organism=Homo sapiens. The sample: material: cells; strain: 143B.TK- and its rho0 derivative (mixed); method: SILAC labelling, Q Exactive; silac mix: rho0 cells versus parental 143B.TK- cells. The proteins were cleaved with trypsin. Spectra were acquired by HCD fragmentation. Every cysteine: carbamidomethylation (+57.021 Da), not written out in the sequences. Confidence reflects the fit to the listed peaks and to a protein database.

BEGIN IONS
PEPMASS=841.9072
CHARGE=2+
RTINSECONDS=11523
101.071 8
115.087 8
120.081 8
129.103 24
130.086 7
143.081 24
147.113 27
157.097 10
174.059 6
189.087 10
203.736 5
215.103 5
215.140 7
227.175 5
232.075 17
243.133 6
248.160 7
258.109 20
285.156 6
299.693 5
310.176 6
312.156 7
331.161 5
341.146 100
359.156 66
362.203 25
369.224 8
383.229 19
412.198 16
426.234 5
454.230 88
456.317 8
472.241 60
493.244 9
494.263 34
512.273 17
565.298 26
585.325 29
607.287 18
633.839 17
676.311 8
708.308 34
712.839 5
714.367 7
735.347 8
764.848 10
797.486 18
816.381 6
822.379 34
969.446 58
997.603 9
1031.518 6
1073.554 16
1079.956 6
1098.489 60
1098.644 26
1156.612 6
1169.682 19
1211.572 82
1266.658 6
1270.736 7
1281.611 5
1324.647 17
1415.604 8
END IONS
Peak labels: 147.113 y1; 248.160 y2; 362.203 y3; 493.244 y4; 607.287 y5; 735.347 y6; 822.379 y7; 969.446 y8; 1098.489 y9; 1211.572 y10; 1324.647 y11; 143.081 b1; 258.109 b2; 359.156 b3; 472.241 b4; 585.325 b5; 714.367 b6; 129.103 y1-H2O; 130.086 y1-NH3; 341.146 b3-H2O; 454.230 b4-H2O; 115.087 a1; 331.161 a3; 215.140 internal-TI; 227.175 internal-IL; 243.133 internal-LE; 101.071 Q immonium; 120.081 F immonium
Possible identities:
1) (carb)-VDTILEFSQNMNTK: 0.99
Mods: carbamylation on the N-terminus
Elemental formula: C71H115N19O26S
Calculated mass: 1681.7981 Da
Mass error: +1.0 ppm
Explained intensity: 66%
Backbone bonds with an ion: 13 of 13
Source protein: Exportin-1 (XPO1, O14980)
Residues: 63-76
Precursor neutral mass: 1681.800 Da
Order not fixed by the main ion series: none